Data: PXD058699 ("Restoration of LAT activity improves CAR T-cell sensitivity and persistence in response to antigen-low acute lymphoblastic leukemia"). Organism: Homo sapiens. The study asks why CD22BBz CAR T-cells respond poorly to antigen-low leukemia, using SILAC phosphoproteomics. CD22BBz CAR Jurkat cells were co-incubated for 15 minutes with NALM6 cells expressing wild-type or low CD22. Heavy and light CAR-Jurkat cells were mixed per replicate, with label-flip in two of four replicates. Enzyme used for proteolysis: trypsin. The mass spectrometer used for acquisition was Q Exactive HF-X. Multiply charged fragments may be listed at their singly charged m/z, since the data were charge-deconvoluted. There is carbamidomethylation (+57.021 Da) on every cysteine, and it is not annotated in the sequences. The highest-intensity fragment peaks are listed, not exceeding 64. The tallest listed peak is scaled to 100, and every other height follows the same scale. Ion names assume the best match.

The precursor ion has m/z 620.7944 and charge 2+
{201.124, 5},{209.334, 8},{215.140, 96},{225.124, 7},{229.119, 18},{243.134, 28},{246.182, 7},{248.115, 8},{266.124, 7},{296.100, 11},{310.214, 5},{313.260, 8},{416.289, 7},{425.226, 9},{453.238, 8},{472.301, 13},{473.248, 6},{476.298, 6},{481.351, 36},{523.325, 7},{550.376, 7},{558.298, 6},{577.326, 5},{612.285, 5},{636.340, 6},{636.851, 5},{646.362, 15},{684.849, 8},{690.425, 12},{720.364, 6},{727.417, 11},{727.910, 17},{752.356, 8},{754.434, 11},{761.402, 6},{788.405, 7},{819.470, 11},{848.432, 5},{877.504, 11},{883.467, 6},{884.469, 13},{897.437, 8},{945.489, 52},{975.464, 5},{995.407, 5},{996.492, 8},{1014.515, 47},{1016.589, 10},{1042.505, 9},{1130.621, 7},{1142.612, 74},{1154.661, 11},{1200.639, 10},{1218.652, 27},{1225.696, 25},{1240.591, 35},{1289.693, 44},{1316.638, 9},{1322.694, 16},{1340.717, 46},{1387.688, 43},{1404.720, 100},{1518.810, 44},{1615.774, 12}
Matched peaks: 246.182: y2 +VK, 416.289: y4 +GL, 761.402: y7 +DTE, 848.432: y8 +S, 945.489: y9 +P, 473.248: y9^2, 296.100: b2 +KS(ph), 995.407: b9, 1014.515: y10-H3PO4, 897.437: b9-H3PO4, 996.492: b10-H3PO4, 612.285: precursor-NH3^2
Leading candidate: KS(ph)PSDTEGLVK
Estimated confidence: 0.90
Mods: phosphorylation on S2
Chemical formula: C49H86N13O22P
Monoisotopic mass: 1239.5748 Da
Residues the ladder does not order: K1-S2, D5-E7, G8-L9, V10-K11